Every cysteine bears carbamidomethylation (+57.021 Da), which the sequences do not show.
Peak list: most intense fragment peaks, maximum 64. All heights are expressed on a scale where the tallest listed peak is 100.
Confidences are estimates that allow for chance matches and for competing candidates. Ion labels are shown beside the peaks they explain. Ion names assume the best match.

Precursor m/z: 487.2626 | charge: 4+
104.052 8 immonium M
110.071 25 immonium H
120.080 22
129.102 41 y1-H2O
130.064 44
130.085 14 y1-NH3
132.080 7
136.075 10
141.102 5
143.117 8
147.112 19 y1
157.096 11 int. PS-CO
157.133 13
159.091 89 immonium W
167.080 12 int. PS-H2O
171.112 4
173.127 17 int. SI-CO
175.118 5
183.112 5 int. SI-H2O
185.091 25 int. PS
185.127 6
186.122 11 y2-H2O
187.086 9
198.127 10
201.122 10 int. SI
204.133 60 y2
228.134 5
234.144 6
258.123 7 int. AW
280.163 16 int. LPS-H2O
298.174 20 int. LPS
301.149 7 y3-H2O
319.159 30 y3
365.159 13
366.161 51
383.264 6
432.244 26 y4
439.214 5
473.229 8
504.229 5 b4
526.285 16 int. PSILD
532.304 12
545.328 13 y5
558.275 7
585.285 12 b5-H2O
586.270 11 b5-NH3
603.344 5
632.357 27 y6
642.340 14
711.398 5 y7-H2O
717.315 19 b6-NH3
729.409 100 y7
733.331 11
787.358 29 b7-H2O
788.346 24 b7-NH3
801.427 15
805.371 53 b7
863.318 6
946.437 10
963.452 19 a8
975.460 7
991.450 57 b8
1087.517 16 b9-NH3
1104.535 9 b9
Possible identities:
1) QTHHVMAWLLPSILDGK: almost certain
PTMs: none; Chemical formula: C89H140N24O23S; Monoisotopic mass: 1945.0244 Da; Intensity explained: 73%; Bond coverage: 11 of 16; Stretches of unproven order: Q1-H4, V5-A7

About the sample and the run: The peptides result from digestion with trypsin. MS instrument: Q Exactive. Fragment m/z values are singly charged equivalents where a charge could be assigned, and as recorded otherwise.